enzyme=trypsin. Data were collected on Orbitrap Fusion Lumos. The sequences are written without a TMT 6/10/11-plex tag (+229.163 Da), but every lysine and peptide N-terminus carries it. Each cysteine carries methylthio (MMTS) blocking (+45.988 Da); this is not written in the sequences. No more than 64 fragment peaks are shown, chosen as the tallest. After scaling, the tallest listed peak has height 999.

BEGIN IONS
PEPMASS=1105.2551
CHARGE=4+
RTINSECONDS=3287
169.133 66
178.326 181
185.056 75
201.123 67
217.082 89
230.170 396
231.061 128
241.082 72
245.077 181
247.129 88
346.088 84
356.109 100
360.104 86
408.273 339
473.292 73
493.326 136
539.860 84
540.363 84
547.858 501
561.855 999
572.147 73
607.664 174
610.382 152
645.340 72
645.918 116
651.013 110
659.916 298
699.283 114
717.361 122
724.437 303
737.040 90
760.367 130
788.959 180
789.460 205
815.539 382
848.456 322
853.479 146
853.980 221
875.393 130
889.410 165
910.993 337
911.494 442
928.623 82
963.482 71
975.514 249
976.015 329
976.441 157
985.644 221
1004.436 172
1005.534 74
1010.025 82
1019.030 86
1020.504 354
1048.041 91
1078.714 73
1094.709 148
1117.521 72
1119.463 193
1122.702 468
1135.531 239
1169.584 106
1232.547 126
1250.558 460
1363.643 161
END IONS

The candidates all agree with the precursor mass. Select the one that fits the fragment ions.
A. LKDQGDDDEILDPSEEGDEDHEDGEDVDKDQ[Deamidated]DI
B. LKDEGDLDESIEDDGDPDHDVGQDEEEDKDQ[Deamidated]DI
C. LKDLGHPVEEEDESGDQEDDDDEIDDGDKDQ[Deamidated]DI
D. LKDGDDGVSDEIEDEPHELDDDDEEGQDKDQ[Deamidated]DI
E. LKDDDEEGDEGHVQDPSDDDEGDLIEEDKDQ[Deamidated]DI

Option C.

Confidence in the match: 95%
Fragment assignments:
m/z 561.855: b6 2+
m/z 1122.702: b6
m/z 1250.558: y9
m/z 911.494: b12 2+ 13C
m/z 230.170: tag ion
m/z 815.539: b3
m/z 1020.504: y7
m/z 408.273: b3 2+
m/z 910.993: b12 2+
m/z 976.015: b13 2+ 13C
m/z 848.456: y5
m/z 724.437: b9 2+
m/z 659.916: b8 2+
m/z 975.514: b13 2+
m/z 1135.531: y8
m/z 853.980: b11 2+ 13C
m/z 985.644: b5
m/z 789.460: b10 2+ 13C
m/z 245.077: int ED
m/z 788.959: b10 2+
m/z 607.664: b12 3+
m/z 1363.643: y10
m/z 610.382: b7 2+
m/z 1094.709: a6
m/z 853.479: b11 2+
m/z 493.326: b5 2+
m/z 231.061: int DD
m/z 1232.547: y9-H2O
m/z 717.361: int DKDQ[Deamidated]
m/z 699.283: int PVEEED
m/z 737.040: b16 3+
m/z 217.082: int ES
m/z 247.129: y2
m/z 360.104: int EDD
m/z 1019.030: b14 2+
m/z 346.088: int DDD
m/z 1010.025: b14-H2O 2+
m/z 928.623: b4
m/z 473.292: int KD
m/z 1117.521: y8-H2O
m/z 645.340: int DGDK
m/z 963.482: y6